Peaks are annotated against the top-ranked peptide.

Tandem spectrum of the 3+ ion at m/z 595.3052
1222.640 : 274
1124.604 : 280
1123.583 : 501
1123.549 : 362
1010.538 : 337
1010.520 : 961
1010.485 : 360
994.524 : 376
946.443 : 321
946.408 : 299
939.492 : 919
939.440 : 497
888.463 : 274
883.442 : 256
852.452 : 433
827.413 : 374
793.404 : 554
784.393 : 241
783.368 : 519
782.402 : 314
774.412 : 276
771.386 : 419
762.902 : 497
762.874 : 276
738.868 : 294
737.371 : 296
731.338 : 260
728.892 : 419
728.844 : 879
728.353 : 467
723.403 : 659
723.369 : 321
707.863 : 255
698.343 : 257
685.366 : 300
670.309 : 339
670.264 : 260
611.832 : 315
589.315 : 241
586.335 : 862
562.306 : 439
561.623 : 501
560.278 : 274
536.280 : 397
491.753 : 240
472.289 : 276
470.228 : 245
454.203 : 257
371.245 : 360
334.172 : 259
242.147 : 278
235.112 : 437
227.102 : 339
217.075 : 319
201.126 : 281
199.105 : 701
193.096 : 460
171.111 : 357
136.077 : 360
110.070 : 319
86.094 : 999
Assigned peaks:
371.245  y3 +PVR
472.289  y4 +T
586.335  y5 +N
723.403  y6 +H
470.228  y8 2+ +SE
1010.485  y9 +A
1123.583  y10 +L
562.306  y10 2+
1222.640  y11 +V
611.832  y11 2+
685.366  y12 2+ +F
728.892  y13 2+ +S
793.404  y14 2+ +E
561.623  y15 3+ +P
199.105  b2 +TP
774.412  b7
784.393  y14-H2O 2+
827.413  b8-H2O
698.343  b13-H2O 2+
171.111  a2
86.094  L/I immonium
110.070  H immonium
Suggested sequence: TPESFVLASEHNTPVR (prob. 0.99)
Modified residues: none
Theoretical neutral mass: 1782.8901 Da
Error: +2.1 ppm
Explained intensity: 39%
Backbone bonds with an ion: 12 of 15
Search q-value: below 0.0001
Protein match: Tyrosine-protein phosphatase non-receptor type 12 (PTPN12, Q05209)
Location: 681-696
Stretches of unproven order: S9-E10, P14-R16

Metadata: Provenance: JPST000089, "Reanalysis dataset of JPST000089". The analysed material came from Homo sapiens. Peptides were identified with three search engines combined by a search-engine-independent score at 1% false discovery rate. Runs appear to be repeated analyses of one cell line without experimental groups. The digest was prepared with trypsin. Measurements were performed with TripleTOF 5600 as the instrument.